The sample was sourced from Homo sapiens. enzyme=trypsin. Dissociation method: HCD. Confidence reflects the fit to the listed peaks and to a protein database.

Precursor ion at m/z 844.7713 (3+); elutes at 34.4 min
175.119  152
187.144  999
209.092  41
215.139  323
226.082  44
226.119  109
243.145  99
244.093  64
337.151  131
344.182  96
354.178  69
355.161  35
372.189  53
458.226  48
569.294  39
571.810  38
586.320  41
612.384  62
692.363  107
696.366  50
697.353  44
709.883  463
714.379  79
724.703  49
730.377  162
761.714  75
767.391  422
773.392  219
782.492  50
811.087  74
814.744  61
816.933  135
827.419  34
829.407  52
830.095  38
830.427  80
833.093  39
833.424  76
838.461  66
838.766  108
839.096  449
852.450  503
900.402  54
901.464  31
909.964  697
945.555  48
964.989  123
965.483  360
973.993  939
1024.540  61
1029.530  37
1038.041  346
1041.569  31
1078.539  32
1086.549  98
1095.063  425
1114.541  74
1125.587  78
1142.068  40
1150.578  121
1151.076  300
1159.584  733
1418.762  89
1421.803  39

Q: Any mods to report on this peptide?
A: No.

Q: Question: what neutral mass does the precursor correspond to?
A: M = (m/z − 1.00728) × 3 = 2531.292 Da.

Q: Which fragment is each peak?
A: 175.119 -> y1 +R; 1041.569 -> y7; 571.810 -> y8(2+) +T; 1418.762 -> y10 +YL; 709.883 -> y10(2+); 767.391 -> y11(2+) +D; 816.933 -> y12(2+) +V; 852.450 -> y13(2+) +A; 909.964 -> y14(2+) +D; 973.993 -> y15(2+) +Q; 1038.041 -> y16(2+) +K; 1095.063 -> y17(2+) +N; 730.377 -> y17(3+); 1159.584 -> y18(2+) +E; 773.392 -> y18(3+); 811.087 -> y19(3+) +I; 215.139 -> b2 +TI; 344.182 -> b3 +E; 458.226 -> b4 +N; 586.320 -> b5 +K; 714.379 -> b6 +Q; 829.407 -> b7 +D; 1114.541 -> b10 +AVD; 838.461 -> y6-NH3; 1024.540 -> y7-NH3; 1125.587 -> y8-NH3; 964.989 -> y15-H2O(2+); 965.483 -> y15-NH3(2+); 1029.530 -> y16-NH3(2+); 1086.549 -> y17-NH3(2+); 1150.578 -> y18-H2O(2+); 1151.076 -> y18-NH3(2+); 569.294 -> b5-NH3; 696.366 -> b6-H2O; 697.353 -> b6-NH3; 187.144 -> a2; 838.766 -> parent-H2O(3+); 839.096 -> parent-NH3(3+); 226.082 -> int(EN-H2O); 243.145 -> int(NK); 244.093 -> int(EN); 354.178 -> int(ENK-H2O); 372.189 -> int(ENK)

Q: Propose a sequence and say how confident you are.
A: TIENKQDAVDYLTWTFLYRR
Match confidence: 99%